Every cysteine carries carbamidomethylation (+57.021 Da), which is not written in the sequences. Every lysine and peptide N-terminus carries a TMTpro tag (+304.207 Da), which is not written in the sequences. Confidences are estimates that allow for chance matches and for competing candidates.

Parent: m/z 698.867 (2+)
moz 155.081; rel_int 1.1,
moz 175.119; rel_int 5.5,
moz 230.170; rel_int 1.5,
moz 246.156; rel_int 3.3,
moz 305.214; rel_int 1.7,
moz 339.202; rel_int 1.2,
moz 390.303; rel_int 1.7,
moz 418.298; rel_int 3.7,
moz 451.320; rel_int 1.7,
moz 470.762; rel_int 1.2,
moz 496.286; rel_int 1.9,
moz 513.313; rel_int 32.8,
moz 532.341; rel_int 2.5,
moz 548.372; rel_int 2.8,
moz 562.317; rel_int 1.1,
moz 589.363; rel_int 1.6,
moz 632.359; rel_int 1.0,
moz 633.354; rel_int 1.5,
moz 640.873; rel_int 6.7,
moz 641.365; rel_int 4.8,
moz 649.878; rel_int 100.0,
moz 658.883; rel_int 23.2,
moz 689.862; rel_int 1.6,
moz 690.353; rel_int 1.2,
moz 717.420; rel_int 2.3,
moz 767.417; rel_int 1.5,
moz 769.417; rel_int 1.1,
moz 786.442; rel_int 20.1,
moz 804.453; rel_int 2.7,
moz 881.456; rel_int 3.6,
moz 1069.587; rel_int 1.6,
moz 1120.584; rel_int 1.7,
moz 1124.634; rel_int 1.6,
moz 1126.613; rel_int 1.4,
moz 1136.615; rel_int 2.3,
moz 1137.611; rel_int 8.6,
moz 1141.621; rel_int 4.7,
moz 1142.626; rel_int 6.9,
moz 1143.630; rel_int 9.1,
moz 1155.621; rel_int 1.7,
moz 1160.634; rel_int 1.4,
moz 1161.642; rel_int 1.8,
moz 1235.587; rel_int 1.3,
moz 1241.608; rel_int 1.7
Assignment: LNGQS[Phospho]PGLAR
Chance of being right: 99%
PTMs: phosphorylation on S5
Elemental formula: C50[13C]7H99N16[15N]2O20P
Calculated monoisotopic mass: 1395.7196 Da
Explained intensity: 67%
Backbone bonds with an ion: 7 of 9
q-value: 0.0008
Species: Homo sapiens
Neutral mass: 1395.719 Da
Annotation:
175.119	y1+
246.156	y2+
513.313	y5+
418.298	b1+
532.341	b2+
589.363	b3+
717.420	b4+
496.286	y5-NH3+
767.417	y8-H3PO4+
881.456	y9-H3PO4+
786.442	b5-H3PO4+
1124.634	b9-H3PO4+
390.303	a1+
649.878	p-H3PO4++
689.862	p-H2O++
690.353	p-NH3++
155.081	int. PG
339.202	int. PGLA
305.214	whole tag

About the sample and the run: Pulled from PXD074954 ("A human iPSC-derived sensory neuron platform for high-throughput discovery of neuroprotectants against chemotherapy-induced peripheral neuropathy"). Material from Homo sapiens was analysed. Conditions of this sample: run type: fraction series; extract: Fe-NTA phosphopeptide enrichment; fraction: 18. Cleaved with trypsin. The measurements used Orbitrap Ascend as the mass spectrometer and HCD for fragmentation.